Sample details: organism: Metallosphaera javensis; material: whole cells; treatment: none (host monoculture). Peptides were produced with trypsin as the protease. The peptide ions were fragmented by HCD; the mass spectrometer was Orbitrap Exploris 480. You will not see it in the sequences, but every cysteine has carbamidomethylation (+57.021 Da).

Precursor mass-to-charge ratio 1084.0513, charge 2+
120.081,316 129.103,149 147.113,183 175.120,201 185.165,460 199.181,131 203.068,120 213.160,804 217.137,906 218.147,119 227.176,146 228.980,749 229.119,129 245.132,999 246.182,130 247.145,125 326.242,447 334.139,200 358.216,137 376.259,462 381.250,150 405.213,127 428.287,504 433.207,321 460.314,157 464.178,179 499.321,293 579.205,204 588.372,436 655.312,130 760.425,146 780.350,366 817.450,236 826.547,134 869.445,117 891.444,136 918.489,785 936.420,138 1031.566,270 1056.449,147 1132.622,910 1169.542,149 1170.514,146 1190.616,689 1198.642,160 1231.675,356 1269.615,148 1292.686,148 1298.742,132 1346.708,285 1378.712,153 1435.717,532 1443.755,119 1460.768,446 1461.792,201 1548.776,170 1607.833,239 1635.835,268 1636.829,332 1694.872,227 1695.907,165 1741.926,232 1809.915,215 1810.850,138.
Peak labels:
mz,ion
147.113,y1 +K
246.182,y2 +V
460.314,y4 +TI
588.372,y6 +GA
817.450,y8 +ND
918.489,y9 +T
1031.566,y10 +I
1132.622,y11 +T
1231.675,y12 +V
1346.708,y13 +D
1460.768,y14 +N
1607.833,y15 +F
1694.872,y16 +S
1809.915,y17 +D
245.132,b2 +ML
358.216,b3 +I
936.420,b8
129.103,y1-H2O
1443.755,y14-NH3
217.137,a2
185.165,internal-IV-CO
199.181,internal-LI-CO
203.068,internal-DS
213.160,internal-IV
227.176,internal-LI
229.119,internal-ID
464.178,internal-DSFN
120.081,immonium F
Sequences that fit: {"MLIDSFNDVTITNDGATIVK": "99%"}
Elemental formula: C94H155N23O33S; Calculated mass: 2166.0878 Da; Error: +0.1 ppm; Intensity explained: 52%